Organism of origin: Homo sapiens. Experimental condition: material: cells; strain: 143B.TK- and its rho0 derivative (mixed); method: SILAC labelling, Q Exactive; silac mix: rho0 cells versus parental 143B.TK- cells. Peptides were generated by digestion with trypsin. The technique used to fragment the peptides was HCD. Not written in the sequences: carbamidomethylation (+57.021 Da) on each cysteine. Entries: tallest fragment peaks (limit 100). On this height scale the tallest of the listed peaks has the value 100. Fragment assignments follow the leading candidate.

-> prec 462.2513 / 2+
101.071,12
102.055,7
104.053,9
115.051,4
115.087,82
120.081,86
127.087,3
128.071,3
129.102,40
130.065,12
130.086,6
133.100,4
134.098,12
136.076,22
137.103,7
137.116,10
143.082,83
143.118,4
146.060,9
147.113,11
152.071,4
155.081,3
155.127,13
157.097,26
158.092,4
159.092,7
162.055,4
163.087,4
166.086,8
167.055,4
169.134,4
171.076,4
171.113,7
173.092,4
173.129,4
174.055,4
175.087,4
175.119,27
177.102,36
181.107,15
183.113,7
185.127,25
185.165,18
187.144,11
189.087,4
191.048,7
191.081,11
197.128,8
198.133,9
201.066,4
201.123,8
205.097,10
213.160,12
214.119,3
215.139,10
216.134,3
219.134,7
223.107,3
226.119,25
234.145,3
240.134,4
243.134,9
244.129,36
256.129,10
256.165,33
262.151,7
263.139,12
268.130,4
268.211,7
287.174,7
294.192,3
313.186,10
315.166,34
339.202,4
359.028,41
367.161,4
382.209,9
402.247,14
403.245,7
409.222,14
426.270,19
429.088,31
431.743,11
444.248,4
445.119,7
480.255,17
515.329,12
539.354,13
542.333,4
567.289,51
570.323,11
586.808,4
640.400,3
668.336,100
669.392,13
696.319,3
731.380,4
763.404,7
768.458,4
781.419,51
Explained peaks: a1 = 115.087, F immonium = 120.081, b1 = 143.082, y1-17 = 158.092, int(TS-18) = 171.076, y1 = 175.119, int(LT-28) = 187.144, int(TS) = 189.087, int(LT-18) = 197.128, int(LT) = 215.139, b2 = 256.165, y2 = 262.151, b3-18 = 339.202, y7-18^2 = 382.209, y3 = 409.222, b4 = 444.248, y4 = 480.255, y5 = 567.289, y6 = 668.336, y7-18 = 763.404, y7 = 781.419
Sequence: [Carbamyl]-VLTSAFSR, probability 0.99
Mods: carbamylation on the N-terminus
Precursor error: +0.9 ppm
Explained intensity: 43%
From protein: N-terminal kinase-like protein (SCYL1, Q96KG9)
Residues: 467-474
Organism: Homo sapiens
Observed mass: 922.488 Da
Residues the ladder does not order: none